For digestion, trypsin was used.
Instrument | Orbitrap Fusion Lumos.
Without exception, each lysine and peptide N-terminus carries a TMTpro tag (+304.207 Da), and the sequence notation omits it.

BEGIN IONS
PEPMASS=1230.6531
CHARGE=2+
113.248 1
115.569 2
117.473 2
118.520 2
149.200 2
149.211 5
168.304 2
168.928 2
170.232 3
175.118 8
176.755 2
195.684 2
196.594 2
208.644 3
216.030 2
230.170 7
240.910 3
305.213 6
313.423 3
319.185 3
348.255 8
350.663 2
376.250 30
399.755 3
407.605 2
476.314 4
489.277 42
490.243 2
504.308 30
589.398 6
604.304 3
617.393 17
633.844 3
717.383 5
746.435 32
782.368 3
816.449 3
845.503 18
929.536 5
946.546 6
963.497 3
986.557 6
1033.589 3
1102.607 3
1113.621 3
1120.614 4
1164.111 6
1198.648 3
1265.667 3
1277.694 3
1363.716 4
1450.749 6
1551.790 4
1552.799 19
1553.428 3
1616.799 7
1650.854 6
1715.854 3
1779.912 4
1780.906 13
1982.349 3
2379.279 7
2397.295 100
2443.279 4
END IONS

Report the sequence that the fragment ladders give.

Given a precursor m/z of 1230.6531 and a charge of 2+, the neutral mass equals 2459.292 Da.

The y-ion series, read from the C-terminus, with a start of 19.018 (water plus a proton):
y1 175.118: +156.100 = R
y? 489.277: +314.159 = an open gap
y? 604.304: +115.027 = D
y? 717.383: +113.079 = L/I
y? 816.449: +99.066 = V
y? 929.536: +113.087 = L/I
Gap between the last y ion and the whole peptide (MH+): 1530.76 = an open gap

b ladder (N-terminus first), start = proton (1.007):
b1 376.250: +375.243 = A with the terminal +304.21
b2 504.308: +128.058 = Q
b3 617.393: +113.085 = L/I
b4 746.435: +129.042 = E
b5 845.503: +99.068 = V
b6 946.546: +101.043 = T
b7 1033.589: +87.043 = S
b8 1120.614: +87.025 = S

Joining the ladders at b 1120.614 and y 929.536: 411.16 = an open gap

Partial sequence: AQLEVTSS[gap 411.16]LVLD[gap 314.159]R. I and L are not distinguished.

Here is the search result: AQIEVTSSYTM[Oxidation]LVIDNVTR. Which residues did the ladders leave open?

411.16 = YTM[Oxidation] (calculated 411.146)
314.159 = NVT (calculated 314.159)
Whole peptide: calculated 2459.290 Da, measured 2459.292.

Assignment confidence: 0.99
Peak identities: 175.118 = y1; 489.277 = y4; 604.304 = y5; 717.383 = y6; 816.449 = y7; 929.536 = y8; 376.250 = b1; 504.308 = b2; 617.393 = b3; 746.435 = b4; 845.503 = b5; 946.546 = b6; 1033.589 = b7; 1120.614 = b8; 1113.621 = y10-CH4SO; 1363.716 = y12-CH4SO; 1450.749 = y13-CH4SO; 1551.790 = y14-CH4SO; 1779.912 = y16-CH4SO; 1102.607 = b8-H2O; 1265.667 = b9-H2O; 348.255 = a1; 476.314 = a2; 589.398 = a3; 1198.648 = prec-CH4SO²⁺; 305.213 = intact tag